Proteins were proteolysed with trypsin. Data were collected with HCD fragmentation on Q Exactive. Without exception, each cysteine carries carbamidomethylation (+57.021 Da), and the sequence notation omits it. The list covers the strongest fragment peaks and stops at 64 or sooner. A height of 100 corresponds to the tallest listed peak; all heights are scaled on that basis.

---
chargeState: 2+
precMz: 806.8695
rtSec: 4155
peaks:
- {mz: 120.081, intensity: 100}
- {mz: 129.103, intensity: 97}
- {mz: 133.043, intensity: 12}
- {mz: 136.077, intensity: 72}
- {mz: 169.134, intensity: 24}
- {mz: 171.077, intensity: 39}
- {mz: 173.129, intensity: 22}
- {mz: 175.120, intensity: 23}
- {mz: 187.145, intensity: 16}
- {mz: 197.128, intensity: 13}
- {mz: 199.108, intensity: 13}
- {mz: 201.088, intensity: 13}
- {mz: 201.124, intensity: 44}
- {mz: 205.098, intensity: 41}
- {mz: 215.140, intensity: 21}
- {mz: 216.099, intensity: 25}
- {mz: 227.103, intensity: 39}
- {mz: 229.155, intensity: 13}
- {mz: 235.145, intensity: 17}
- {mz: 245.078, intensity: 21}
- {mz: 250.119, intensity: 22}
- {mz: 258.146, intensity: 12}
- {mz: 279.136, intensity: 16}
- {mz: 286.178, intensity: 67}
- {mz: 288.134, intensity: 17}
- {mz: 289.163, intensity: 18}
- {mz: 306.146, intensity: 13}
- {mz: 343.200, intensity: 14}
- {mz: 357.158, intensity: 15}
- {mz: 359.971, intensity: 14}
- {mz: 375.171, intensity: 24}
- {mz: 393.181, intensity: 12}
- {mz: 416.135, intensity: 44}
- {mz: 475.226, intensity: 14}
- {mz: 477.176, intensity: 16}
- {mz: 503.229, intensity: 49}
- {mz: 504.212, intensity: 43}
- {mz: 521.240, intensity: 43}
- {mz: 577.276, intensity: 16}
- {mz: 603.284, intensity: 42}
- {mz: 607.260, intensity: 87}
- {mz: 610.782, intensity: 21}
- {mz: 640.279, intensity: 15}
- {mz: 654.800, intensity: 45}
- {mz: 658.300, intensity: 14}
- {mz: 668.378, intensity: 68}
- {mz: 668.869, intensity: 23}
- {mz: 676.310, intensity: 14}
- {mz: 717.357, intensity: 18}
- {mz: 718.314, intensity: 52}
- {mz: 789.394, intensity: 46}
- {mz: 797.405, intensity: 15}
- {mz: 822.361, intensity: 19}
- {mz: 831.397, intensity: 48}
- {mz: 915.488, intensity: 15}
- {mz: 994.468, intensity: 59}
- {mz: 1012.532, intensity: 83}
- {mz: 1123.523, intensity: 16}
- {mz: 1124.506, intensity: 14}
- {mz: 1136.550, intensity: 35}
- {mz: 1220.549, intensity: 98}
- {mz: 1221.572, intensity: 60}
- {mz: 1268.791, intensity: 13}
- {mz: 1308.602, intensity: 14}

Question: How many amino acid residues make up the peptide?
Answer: A total of 14 residues.

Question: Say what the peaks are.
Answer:
175.120 y1
289.163 y2
603.284 y5
718.314 y6
831.397 y7
994.468 y8
1123.523 y9
1220.549 y10
610.782 y10^2+
205.098 b2
306.146 b3
393.181 b4
1124.506 b10
288.134 b3-18
375.171 b4-18
120.081 immonium F
136.077 immonium Y

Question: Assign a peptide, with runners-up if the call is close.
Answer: FGTSPEYIDNAENR
Est. probability: 99%

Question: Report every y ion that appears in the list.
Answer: y1, y2, y5, y6, y7, y8, y9 and y10.

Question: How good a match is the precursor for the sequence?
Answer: Calc. m/z 806.8655, error +4.9 ppm.